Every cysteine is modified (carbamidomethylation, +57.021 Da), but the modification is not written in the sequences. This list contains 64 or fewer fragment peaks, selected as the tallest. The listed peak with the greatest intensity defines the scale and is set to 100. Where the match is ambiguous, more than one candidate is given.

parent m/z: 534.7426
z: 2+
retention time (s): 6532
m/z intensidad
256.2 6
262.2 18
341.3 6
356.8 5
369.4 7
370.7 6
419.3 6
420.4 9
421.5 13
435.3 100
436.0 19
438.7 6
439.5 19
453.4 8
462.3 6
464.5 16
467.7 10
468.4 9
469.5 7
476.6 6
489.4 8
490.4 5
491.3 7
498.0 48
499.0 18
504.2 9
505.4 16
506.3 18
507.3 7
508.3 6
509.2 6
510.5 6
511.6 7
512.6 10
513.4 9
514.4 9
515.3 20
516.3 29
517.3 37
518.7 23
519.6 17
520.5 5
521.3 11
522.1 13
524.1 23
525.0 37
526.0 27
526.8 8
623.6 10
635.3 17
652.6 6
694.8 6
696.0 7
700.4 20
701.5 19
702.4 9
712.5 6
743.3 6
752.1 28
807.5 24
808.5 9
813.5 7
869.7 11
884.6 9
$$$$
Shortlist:
#1 PSALYCDSR - 0.45
#2 another sequence or form - 0.55
Neutral mass: 1067.471 Da
Fragment assignments: b7 = 807.5; y5 = 700.4; y2 = 262.2; y7 = 884.6; b7 isotope = 808.5; y6 = 813.5; b4 = 369.4; a4 = 341.3; b3 = 256.2

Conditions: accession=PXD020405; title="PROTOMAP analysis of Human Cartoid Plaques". Organism of origin: Homo sapiens. Proteolysis was carried out with trypsin. Fragmentation technique: CID. Expect fragment mass errors of up to 0.5 m/z.